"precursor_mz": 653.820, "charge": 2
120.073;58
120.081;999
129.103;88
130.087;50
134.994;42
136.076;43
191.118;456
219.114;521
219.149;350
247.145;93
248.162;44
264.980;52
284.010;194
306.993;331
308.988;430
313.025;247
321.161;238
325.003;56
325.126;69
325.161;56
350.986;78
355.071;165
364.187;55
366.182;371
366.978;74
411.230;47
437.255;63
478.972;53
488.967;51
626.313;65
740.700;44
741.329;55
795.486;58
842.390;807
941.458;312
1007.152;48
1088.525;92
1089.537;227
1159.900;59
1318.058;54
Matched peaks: 248.16 [y2 +TK] | 411.23 [y3 +Y] | 626.31 [y5 +NT] | 741.33 [y6 +D] | 842.39 [y7 +T] | 941.46 [y8 +V] | 1088.53 [y9 +F] | 219.11 [b2 +FA] | 366.18 [b3 +F] | 129.10 [y1-H2O] | 130.09 [y1-NH3] | 191.12 [a2] | 219.15 [int FV-CO] | 247.15 [int FV] | 120.08 [Imm-F] | 136.08 [Imm-Y]
Leading candidate: FAFVTDNTYTK, 0.99
Calculated mass: 1305.6241 Da | Matched intensity: 61% | Protein: G2/mitotic-specific cyclin-B1 (CCNB1, P14635) | Position in protein: 269-279 | Observed mass: 1305.625 Da | Order taken from the database: F1-A2, N7-T8, T10-K11

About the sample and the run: The sample was sourced from Homo sapiens. Dissociation method: HCD.